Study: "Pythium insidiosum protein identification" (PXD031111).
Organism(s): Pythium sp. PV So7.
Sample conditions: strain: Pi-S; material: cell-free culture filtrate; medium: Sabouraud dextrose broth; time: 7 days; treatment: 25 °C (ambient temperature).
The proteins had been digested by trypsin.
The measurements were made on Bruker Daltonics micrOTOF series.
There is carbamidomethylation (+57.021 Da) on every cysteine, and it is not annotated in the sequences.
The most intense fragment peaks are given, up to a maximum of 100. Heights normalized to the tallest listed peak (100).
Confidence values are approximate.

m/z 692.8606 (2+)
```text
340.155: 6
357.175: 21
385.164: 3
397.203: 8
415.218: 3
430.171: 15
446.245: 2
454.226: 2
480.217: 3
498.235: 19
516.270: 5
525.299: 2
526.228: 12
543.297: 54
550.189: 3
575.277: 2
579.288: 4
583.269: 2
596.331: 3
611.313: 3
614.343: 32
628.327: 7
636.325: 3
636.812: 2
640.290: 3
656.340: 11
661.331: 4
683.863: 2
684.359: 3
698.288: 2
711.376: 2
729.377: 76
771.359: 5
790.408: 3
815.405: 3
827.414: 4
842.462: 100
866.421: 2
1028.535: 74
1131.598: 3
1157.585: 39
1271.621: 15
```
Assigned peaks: 614.343 y(6), 729.377 y(7), 842.462 y(8), 1028.535 y(9), 1157.585 y(10), 579.288 y(10)++, 1271.621 y(11), 636.325 y(11)++, 357.175 b(3), 656.340 b(5), 771.359 b(6), 525.299 y(5)-H2O, 596.331 y(6)-H2O, 711.376 y(7)-H2O, 340.155 b(3)-NH3, 526.228 b(4)-NH3, 683.863 p-H2O++, 397.203 internal-LDAP, 430.171 internal-NEW, 684.359 p-H2O++ isotope
Top candidate: INEWLDAPGIEK
Assignment confidence: firm
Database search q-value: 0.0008
Precursor neutral mass: 1383.707 Da
Order not fixed by the main ion series: A7-K12